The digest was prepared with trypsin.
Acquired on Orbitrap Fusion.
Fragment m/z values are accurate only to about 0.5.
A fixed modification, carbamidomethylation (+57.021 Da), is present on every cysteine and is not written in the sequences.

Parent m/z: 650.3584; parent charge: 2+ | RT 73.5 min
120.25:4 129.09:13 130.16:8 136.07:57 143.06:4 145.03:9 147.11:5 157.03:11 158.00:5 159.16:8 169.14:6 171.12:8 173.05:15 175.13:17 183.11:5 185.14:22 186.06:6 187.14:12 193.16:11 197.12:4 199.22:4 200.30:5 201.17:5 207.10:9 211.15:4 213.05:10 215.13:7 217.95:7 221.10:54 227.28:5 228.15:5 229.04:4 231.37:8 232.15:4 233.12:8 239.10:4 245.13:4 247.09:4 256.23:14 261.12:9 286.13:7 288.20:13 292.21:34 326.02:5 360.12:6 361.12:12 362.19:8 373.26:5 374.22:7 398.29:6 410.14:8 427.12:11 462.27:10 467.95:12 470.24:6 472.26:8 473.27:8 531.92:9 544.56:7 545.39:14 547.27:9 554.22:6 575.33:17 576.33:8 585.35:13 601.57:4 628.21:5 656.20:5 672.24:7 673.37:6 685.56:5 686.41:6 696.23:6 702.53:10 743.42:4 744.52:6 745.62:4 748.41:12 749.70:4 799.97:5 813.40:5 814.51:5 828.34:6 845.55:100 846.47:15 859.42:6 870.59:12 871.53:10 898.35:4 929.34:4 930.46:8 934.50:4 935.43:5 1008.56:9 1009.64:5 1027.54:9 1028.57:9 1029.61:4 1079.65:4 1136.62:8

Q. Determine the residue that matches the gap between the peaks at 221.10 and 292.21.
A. The distance between the peaks is 71.11, which fits the residue mass of alanine (A), 71.04.

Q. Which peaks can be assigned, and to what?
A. y7 (845.55) | b2 (221.10) | b3 (292.21) | y1 (175.13) | y7+i (846.47) | y2-H2O (256.23) | y5 (585.35) | y6 (748.41) | y1-H2O (157.03) | a4 (427.12) | a2 (193.16) | y8 or b9-H2O (1008.56) | y10 (1136.62) | y4 (472.26) | b7 (828.34) | y3 (373.26) | y9 (1079.65)

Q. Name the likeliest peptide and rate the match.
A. YGAYPYIVVVR (confident)

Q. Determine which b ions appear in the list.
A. b2, b3 and b7.